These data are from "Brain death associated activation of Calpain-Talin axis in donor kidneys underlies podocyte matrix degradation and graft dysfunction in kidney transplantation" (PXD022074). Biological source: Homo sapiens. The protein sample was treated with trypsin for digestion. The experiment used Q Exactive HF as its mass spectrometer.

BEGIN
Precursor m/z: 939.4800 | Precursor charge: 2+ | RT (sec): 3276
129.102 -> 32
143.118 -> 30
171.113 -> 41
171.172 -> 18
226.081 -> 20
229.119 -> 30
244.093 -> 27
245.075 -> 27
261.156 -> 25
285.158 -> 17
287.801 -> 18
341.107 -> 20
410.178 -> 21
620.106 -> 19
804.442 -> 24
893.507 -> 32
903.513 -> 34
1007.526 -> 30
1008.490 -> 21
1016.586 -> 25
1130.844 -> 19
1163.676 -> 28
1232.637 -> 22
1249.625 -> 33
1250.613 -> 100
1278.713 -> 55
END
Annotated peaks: y11 at 1278.71 | y8 at 903.51 | y1-H2O at 129.10 | y10 at 1163.68 | b2 at 244.09 | y9 at 1016.59 | y7 at 804.44 | b3-H2O at 341.11 | b2-H2O at 226.08
Candidate: ENDQLDFIVETEGLKK
Chance of being right: 90%
Not ruled out: none in contention
Elemental formula: C82H132N20O30 | Theoretical neutral mass: 1876.9418 Da | Matched intensity: 34% | Bond coverage: 6 of 15 | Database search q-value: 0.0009 | Protein: Tripartite motif-containing protein 2 (TRIM2, Q9C040) | Position in protein: 295-310 | Protein's organism: Homo sapiens